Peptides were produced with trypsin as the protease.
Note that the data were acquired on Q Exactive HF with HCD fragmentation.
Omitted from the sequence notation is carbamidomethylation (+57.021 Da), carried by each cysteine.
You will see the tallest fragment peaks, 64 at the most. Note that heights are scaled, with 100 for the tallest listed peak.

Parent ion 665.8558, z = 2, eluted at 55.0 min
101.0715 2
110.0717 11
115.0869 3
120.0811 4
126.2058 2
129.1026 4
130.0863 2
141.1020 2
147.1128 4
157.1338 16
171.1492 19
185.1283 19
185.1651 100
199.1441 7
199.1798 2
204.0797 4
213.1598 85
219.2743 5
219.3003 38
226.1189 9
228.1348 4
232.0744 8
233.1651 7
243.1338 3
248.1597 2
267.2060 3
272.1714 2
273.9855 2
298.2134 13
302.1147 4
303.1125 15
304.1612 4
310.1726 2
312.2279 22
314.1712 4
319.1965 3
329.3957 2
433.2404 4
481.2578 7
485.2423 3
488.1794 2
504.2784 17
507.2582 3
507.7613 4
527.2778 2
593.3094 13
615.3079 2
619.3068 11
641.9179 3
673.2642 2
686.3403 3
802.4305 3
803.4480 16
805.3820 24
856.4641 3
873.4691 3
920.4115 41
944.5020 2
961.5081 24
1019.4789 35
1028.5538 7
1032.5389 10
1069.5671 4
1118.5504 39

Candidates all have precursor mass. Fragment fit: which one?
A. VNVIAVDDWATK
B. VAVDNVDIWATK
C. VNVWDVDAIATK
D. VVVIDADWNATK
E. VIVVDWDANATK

Selected: E, VIVVDWDANATK.

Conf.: very strong, 99%
Assignments:
129.1026 y1-H2O
130.0863 y1-NH3
147.1128 y1
171.1492 internal VV-CO
185.1651 a2
199.1441 internal VV
213.1598 b2
248.1597 y2
302.1147 internal DW
312.2279 b3
314.1712 internal VVD
319.1965 y3
433.2404 y4
488.1794 internal DWDA
504.2784 y5
619.3068 y6
805.3820 y7
920.4115 y8
1019.4789 y9
1118.5504 y10